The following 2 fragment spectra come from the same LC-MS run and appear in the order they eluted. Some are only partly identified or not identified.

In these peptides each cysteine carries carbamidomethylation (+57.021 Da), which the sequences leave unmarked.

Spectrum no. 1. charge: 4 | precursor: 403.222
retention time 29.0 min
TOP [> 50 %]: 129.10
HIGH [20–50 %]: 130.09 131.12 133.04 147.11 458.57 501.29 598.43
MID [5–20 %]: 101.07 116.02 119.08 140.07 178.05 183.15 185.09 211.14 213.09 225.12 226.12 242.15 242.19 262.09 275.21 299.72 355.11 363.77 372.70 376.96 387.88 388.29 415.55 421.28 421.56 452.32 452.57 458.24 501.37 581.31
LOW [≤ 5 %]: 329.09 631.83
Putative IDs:
- [Gln->pyro-Glu]-QIFDEAMPPPLLKK - 90%
Peaks accounted for: {"imm(Q)": 101.07, "y_1-18": 129.10, "y_1-17": 130.09, "y_1": 147.11, "b_2": 225.12, "y_2": 275.21, "y_5^2+": 299.72, "y_3": 388.29, "PPLL internal": 421.28, "PLLK internal": 452.32, "y_4": 501.37, "y_5": 598.43}

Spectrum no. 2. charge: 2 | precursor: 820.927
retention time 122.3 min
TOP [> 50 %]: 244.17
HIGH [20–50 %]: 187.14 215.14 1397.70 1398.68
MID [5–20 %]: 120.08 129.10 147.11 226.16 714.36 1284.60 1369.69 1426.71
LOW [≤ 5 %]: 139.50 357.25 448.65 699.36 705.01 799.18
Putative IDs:
- [Acetyl]-RMKGLACPCPALPK - 60%
- another sequence or form - 40%
Peaks accounted for: {"y_1-18": 129.10, "y_1": 147.11, "y_2-18": 226.16, "y_2": 244.17, "y_3": 357.25, "b_12^2+": 699.36, "b_11": 1284.60, "b_12": 1397.70}

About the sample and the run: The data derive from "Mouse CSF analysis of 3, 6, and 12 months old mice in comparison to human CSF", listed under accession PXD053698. The study's record names Homo sapiens and Mus musculus. Conditions of this sample: material: cerebrospinal fluid. Digestion of the proteins employed trypsin. Fragmentation was carried out by HCD, with Q Exactive as the instrument.